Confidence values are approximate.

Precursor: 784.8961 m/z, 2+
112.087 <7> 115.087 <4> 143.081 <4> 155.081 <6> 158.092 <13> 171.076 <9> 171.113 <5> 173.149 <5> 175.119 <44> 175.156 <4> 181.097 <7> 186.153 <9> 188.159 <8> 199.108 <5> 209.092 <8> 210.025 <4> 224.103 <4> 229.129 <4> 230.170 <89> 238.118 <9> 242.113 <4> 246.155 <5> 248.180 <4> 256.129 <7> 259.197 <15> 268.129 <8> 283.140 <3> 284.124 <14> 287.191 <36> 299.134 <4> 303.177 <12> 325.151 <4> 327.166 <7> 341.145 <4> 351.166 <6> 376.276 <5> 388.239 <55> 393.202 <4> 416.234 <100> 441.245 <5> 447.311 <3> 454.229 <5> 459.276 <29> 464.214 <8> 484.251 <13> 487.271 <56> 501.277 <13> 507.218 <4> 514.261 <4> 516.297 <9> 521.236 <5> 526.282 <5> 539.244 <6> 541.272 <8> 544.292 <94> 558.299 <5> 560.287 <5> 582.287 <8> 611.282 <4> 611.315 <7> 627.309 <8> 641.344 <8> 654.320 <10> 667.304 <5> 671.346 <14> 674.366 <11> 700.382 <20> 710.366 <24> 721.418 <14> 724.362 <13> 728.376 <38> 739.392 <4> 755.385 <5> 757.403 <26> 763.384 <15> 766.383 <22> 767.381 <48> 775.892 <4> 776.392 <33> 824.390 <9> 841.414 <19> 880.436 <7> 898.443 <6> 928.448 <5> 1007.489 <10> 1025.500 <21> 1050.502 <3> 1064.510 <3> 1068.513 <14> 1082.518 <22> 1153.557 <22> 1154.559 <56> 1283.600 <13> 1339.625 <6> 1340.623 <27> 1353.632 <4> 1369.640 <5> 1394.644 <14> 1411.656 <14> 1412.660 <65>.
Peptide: [TMT6plex]-GEAGPSGP[Oxidation]P[Oxidation]GPTGAR (75%)
Observed mass: 1567.778 Da
Fragment matches:
112.087 R-NH3 immonium
143.081 internal GP[Oxidation]-CO
155.081 internal GP
158.092 y1-NH3
171.076 internal GP[Oxidation]
171.113 internal PT-CO
175.119 y1
181.097 internal PT-H2O
199.108 internal PT
224.103 internal GPS-H2O
229.129 y2-NH3
230.170 tag ion
238.118 internal GPT-H2O
242.113 internal GPS
246.155 y2
256.129 internal GPT
259.197 a1
268.129 internal P[Oxidation]GP
284.124 internal GP[Oxidation]P[Oxidation]
287.191 b1
299.134 internal GPSG
303.177 y3
327.166 internal PTGA
341.145 internal GP[Oxidation]P[Oxidation]G
388.239 a2
416.234 b2
459.276 a3
484.251 y5-NH3
487.271 b3
501.277 y5
516.297 a4
526.282 b4-H2O
539.244 internal P[Oxidation]P[Oxidation]GPTG
541.272 y6-NH3
544.292 b4
558.299 y6
641.344 b5
654.320 y7-NH3
671.346 y7
700.382 a6
710.366 b6-H2O
728.376 b6
766.383 y8-H2O
767.381 b7-H2O
775.892 parent-H2O²⁺
824.390 y9-NH3
841.414 y9
880.436 b8-H2O
898.443 b8
928.448 y10
1007.489 y11-H2O
1025.500 y11
1050.502 b10-H2O
1064.510 y12-H2O
1068.513 b10
1082.518 y12
1153.557 y13

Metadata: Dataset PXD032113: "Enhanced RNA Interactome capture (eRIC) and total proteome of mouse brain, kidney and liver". This one is from Mus musculus. Proteins were cut into peptides with trypsin. Data acquired on Orbitrap Fusion Lumos.